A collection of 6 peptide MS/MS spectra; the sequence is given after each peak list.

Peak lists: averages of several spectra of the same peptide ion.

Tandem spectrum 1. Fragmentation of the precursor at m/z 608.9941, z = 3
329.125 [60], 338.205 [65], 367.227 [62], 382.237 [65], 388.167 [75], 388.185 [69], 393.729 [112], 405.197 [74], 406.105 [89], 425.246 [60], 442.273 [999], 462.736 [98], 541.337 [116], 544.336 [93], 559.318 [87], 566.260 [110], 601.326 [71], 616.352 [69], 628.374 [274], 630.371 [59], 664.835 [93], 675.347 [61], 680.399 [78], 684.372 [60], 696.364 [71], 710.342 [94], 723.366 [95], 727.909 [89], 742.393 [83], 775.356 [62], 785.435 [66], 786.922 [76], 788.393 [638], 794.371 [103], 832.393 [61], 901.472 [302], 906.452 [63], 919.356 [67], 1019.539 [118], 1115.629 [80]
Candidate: SFTGIFGTLIC[+57.0215]SVPAVR
Estimated probability: 90%
Identified fragments:
367.227	VPAV internal
425.246	y_4-17
442.273	y_4
541.337	y_5
628.374	y_6
710.342	b_7
786.922	y_15-18^2+
788.393	y_7
901.472	y_8
906.452	b_9-18
1019.539	b_10-18
1115.629	y_10

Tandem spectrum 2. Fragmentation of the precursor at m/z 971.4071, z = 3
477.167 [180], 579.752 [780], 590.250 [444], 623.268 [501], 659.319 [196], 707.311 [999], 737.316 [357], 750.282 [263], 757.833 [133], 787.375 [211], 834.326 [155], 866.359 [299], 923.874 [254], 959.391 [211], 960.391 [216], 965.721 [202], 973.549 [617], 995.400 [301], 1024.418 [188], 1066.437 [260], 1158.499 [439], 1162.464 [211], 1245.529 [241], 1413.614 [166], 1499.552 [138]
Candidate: TC[+57.0215]SQIFEEAGC[+57.0215]DTPASPNC[+57.0215]GAC[+57.0215]LGGPR
Estimated probability: 90%
Identified fragments:
477.167	b_4
579.752	y_11^2+
590.250	b_5
623.268	y_12^2+
659.319	y_6
707.311	y_14^2+
737.316	b_6
757.833	y_15^2+
787.375	y_8
866.359	b_7
923.874	y_18^2+
959.391	y_19^2+
965.721	parent-17^3+
995.400	b_8
1066.437	b_9
1158.499	y_11
1245.529	y_12
1413.614	y_14
1499.552	b_13

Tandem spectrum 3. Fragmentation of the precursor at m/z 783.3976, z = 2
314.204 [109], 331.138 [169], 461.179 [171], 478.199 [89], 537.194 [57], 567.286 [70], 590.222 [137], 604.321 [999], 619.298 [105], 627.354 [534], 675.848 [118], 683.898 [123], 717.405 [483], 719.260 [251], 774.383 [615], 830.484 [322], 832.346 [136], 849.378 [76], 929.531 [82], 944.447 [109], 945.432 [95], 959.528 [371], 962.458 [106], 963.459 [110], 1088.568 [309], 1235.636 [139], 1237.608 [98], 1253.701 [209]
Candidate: QAMFEELLPATTSK
Estimated probability: 90%
Identified fragments:
331.138	b_3
461.179	b_4-17
537.194	MFEE internal
590.222	b_5-17
604.321	y_6
717.405	y_7
719.260	b_6-17
774.383	parent-18^2+
830.484	y_8
832.346	b_7-17
849.378	b_7
944.447	b_8-18
945.432	b_8-17
959.528	y_9
962.458	b_8
963.459	b_8 iso1
1088.568	y_10
1235.636	y_11

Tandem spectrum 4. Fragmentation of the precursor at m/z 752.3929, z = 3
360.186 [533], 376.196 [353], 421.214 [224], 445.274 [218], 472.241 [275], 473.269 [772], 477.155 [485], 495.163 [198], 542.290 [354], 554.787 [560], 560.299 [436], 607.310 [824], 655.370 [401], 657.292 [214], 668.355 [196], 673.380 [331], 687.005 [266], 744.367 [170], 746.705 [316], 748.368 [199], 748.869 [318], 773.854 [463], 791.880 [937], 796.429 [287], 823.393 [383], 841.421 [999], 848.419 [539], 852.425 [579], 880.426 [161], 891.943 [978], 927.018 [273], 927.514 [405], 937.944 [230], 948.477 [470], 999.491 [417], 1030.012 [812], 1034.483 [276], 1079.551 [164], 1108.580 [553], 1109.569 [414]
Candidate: PVYLSISC[+57.0215]NLPGLPHPTFSR
Estimated probability: 99%
Identified fragments:
360.186	b_3
421.214	y_7^2+
445.274	a_4
473.269	b_4
542.290	b_5-18
554.787	y_10^2+
560.299	b_5
607.310	y_5
655.370	b_6-18
668.355	y_12^2+
673.380	b_6
687.005	y_18^3+
744.367	y_6
746.705	parent-17^3+
748.368	y_13^2+
748.869	y_13^2+ iso1
791.880	y_14^2+
841.421	y_7
848.419	y_15^2+
891.943	y_16^2+
948.477	y_17^2+
1030.012	y_18^2+
1034.483	b_9
1079.551	y_19^2+
1108.580	y_10
1109.569	y_10 iso1

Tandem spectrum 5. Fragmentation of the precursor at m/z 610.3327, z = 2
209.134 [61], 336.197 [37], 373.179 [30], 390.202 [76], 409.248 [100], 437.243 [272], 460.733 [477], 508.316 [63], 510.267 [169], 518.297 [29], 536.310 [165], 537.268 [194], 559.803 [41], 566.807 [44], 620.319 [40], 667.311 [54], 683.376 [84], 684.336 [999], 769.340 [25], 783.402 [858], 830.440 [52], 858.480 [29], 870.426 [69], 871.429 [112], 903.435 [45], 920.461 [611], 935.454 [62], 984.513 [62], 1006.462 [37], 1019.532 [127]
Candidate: SLVHVFFSQR
Estimated probability: 99%
Identified fragments:
336.197	VHV internal
373.179	y_3-17
390.202	y_3
409.248	a_4
437.243	b_4
460.733	y_7^2+
508.316	a_5
510.267	y_8^2+
518.297	b_5-18
536.310	b_5
537.268	y_4
566.807	y_9^2+
667.311	y_5-17
683.376	b_6
684.336	y_5
783.402	y_6
830.440	b_7
903.435	y_7-17
920.461	y_7
1019.532	y_8

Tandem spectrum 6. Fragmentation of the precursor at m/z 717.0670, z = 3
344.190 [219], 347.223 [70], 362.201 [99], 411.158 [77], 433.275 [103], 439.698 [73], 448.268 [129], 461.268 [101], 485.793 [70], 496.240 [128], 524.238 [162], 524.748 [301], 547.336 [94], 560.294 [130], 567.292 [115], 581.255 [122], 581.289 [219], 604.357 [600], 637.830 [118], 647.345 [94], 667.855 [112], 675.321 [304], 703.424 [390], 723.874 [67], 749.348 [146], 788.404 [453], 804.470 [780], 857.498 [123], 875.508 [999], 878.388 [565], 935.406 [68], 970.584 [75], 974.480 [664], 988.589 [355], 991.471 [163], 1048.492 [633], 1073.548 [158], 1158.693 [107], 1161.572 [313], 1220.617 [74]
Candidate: SGEHIGPAEIGLLATVGVTTVK
Estimated probability: 99%
Identified fragments:
347.223	y_3
411.158	b_4
439.698	b_9^2+
448.268	y_4
485.793	y_10-18^2+
496.240	b_10^2+
524.238	b_5
524.748	b_11^2+
547.336	y_5
581.255	b_6
581.289	b_12^2+
604.357	y_6
637.830	b_13^2+
703.424	y_7
723.874	b_15^2+
749.348	b_8
804.470	y_8
857.498	y_9-18
875.508	y_9
878.388	b_9
970.584	y_10-18
988.589	y_10
991.471	b_10
1048.492	b_11
1158.693	y_12
1161.572	b_12

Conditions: Organism(s): Zea mays. Dissociation method: CID.